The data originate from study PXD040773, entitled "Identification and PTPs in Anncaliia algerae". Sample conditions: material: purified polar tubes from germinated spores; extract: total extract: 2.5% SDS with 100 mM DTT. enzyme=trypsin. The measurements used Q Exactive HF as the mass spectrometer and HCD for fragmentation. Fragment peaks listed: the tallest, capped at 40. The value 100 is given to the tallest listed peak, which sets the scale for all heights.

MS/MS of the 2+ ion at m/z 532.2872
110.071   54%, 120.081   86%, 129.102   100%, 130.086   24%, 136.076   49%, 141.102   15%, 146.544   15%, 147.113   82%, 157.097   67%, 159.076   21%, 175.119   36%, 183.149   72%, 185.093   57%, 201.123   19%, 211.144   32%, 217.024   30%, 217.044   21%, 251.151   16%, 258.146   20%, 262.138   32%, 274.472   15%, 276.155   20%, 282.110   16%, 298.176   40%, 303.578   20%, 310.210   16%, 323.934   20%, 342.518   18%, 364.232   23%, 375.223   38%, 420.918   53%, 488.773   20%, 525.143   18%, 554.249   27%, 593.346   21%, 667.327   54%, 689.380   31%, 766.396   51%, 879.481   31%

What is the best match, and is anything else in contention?
SPLVLDYEK, very high

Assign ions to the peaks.
y1 +K 147.113
y2 +E 276.155
y4 +DY 554.249
y5 +L 667.327
y6 +V 766.396
y7 +L 879.481
y8 2+ +P 488.773
b2 +SP 185.093
b3 +L 298.176
y1-H2O 129.102
y1-NH3 130.086
y2-H2O 258.146
a2 157.097
internal PLV 310.210
Y immonium 136.076

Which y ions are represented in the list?
y1, y2, y4, y5, y6, y7 and y8.

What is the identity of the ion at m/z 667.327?
The ion y5 accounts for m/z 667.327: the last 5 residues (LDYEK), charge 1+.

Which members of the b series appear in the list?
b2 and b3.